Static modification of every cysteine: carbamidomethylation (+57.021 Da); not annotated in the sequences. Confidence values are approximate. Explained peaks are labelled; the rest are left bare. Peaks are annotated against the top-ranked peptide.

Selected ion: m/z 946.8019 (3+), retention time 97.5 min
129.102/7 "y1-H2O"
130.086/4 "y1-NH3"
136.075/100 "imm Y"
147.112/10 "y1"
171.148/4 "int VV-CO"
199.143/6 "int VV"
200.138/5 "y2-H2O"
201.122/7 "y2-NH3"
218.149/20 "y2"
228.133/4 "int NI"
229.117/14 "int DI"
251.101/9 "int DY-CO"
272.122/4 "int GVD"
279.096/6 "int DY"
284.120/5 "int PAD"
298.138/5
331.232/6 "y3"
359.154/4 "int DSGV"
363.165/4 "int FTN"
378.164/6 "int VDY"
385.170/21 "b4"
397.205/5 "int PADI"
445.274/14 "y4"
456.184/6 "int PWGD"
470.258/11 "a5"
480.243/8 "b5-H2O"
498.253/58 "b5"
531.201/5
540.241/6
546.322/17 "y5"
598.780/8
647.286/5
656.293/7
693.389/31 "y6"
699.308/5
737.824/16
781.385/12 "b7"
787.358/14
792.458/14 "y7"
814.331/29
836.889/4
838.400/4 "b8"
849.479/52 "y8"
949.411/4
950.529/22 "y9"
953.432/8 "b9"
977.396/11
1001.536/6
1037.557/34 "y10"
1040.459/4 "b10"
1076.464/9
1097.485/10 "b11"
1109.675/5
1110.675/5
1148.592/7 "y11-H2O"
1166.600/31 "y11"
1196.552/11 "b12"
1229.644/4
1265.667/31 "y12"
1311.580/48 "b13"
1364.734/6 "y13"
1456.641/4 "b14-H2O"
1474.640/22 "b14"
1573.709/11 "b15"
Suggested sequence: TPADIPWGDSGVDYVVESTGVFTNIAK
How sure: very likely
Modifications: none
Theoretical neutral mass: 2837.3760 Da
Mass error: +2.8 ppm
Share of listed intensity explained: 83%
Cleavages seen: 22 of 26
Protein: Glyceraldehyde-3-phosphate dehydrogenase (Mp_6g02290, A0AAF6BMP3)
Position in protein: 173-199
Neutral mass: 2837.384 Da
Residues the ladder does not order: T1-D4, P6-W7

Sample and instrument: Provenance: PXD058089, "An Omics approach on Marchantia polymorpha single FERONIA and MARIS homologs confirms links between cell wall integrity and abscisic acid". The sample under study is from Marchantia polymorpha. Conditions of this sample: run type: fraction series; material: thallus with rhizoids; pooled conditions: Tak-1, Tak-2, Mpfer-1, Mpmri-1; extract: strong cation exchange fractionation; fraction: SCX fraction 7. Digestion enzyme: trypsin. MS/MS on Q Exactive Plus, fragmentation by HCD.